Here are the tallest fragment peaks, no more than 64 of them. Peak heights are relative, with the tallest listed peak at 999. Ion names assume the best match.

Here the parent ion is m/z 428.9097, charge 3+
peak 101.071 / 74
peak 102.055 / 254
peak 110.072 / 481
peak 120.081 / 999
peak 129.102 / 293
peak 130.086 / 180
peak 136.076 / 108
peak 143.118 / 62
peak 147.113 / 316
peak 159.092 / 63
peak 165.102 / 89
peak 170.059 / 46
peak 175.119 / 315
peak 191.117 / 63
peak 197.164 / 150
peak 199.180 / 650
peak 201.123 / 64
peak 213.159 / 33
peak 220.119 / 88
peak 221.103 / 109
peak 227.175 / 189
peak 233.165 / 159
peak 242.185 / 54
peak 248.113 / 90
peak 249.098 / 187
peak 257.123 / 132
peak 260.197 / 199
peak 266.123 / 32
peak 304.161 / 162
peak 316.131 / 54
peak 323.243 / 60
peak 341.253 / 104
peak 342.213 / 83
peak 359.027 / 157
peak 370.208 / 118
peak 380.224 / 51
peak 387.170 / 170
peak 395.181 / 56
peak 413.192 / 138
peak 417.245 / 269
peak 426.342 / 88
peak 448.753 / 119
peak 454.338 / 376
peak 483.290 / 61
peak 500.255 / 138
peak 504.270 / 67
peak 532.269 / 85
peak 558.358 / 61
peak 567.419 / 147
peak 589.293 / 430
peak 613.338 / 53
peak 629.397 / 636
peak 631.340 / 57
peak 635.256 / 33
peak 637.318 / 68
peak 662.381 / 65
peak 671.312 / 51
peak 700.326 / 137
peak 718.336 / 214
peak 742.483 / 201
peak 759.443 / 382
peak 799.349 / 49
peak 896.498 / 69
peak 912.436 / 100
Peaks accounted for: 120.081: imm(F), 110.072: imm(H), 759.443: y7, 147.113: y1, 129.102: y1-18, 260.197: y2, 130.086: y1-17, 387.170: internal-PSMA, 233.165: a2, 500.255: internal-PSMAI, 413.192: internal-FQH, 448.753: y8^2, 912.436: b8, 101.071: imm(Q), 896.498: y8, 662.381: y6, 316.131: internal-PSM, 613.338: internal-PSMAII, 380.224: y7^2
Call: LFQHPSMAIIK (99%)
Modifications: none
Mass error: +1.0 ppm
Intensity explained: 38%
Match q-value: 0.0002
Protein match: DnaJ homolog subfamily C member 13 (DNAJC13, O75165)
Location: 569-579
Species: Homo sapiens
Observed mass: 1283.707 Da
Order not shown by the fragments: L1-Q3, S6-A8
Another precursor seems to contribute: KLVIIEGDLER (3+), giving 175.119: y1, 242.185: b2, 304.161: y2, 341.253: b3, 417.245: y3, 454.338: b4, 532.269: y4, 567.419: b5, 589.293: y5, 718.336: y6

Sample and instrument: Sampled organism(s): Homo sapiens. Sample conditions: material: tumor tissue; clinical group: papillary craniopharyngioma. The digestion used trypsin. Mass spectrometer: Q Exactive Plus. Fragmentation method: HCD.